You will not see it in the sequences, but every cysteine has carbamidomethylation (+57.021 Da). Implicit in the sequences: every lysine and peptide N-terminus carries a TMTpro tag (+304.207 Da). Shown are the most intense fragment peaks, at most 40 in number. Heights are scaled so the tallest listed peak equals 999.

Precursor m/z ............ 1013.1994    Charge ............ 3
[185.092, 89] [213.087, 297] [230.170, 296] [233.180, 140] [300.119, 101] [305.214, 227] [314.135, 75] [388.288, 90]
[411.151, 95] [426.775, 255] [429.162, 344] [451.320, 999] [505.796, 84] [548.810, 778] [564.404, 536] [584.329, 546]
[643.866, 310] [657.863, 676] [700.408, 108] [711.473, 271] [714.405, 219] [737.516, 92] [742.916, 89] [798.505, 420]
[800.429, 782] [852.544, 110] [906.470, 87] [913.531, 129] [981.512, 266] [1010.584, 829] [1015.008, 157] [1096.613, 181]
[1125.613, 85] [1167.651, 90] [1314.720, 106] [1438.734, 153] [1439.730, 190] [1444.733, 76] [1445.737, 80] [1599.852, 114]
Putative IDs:
  KDEDAFLGDPDTDPDSFLK, probability 99%
Molecular formula: C117[13C]21H212N24[15N]6O45; Mass error: +0.5 ppm; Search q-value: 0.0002; Order not shown by the fragments: E3-D4, P10-D11
Fragment matches:
185.092 → internal-DP-CO
213.087 → internal-DP
300.119 → internal-PDS
305.214 → tag ion
314.135 → internal-PDT
426.775 → b2²⁺
429.162 → internal-DPDT
451.320 → y1
505.796 → y6²⁺
548.810 → b4²⁺
564.404 → y2
584.329 → b5²⁺
657.863 → b6²⁺
711.473 → y3
714.405 → b7²⁺
737.516 → b1
742.916 → b8²⁺
798.505 → y4
800.429 → b9²⁺
852.544 → b2
906.470 → b11²⁺
913.531 → y5
1010.584 → y6
1096.613 → b4
1125.613 → y7
1167.651 → b5
1314.720 → b6
1438.734 → y10
1439.730 → y10 isotope
1599.852 → b9

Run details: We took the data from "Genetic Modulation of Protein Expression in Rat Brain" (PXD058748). The sample material stems from Rattus norvegicus. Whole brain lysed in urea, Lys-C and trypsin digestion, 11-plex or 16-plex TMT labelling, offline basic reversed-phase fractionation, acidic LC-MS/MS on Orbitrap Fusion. Recorded for this sample: material: whole brain. Digestion: trypsin. Data were collected with HCD fragmentation on Orbitrap Fusion.